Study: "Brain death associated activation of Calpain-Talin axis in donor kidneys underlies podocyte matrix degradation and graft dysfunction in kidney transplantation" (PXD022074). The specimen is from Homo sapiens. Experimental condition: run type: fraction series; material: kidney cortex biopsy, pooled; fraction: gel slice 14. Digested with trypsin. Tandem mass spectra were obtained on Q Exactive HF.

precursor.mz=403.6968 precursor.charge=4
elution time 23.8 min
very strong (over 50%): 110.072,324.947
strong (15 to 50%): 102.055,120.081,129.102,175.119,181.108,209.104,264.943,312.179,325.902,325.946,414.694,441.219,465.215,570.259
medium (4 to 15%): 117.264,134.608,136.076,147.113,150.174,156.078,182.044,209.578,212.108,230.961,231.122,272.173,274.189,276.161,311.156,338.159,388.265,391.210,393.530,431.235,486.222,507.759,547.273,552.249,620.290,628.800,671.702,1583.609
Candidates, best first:
1. HAFSGGRDTIEEHR	firm, 99%
PTMs: none
Elemental formula: C67H102N24O23
Theoretical neutral mass: 1610.7550 Da
Bond coverage: 8 of 13
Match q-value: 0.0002
Protein match: Tryptophan--tRNA ligase, cytoplasmic (WARS1, P23381)
Location: 375-388
Protein's organism: Homo sapiens
Measured neutral mass: 1610.758 Da
Peaks accounted for:
y1 175.119
y2 312.179
y3 441.219
y4 570.259
y11++ 628.800
b2 209.104
b8++ 414.694
b9++ 465.215
y3-H2O++ 212.108
y4-H2O 552.249
y11-NH3++ 620.290
b3-H2O 338.159
a2 181.108
immonium E 102.055
immonium H 110.072
immonium F 120.081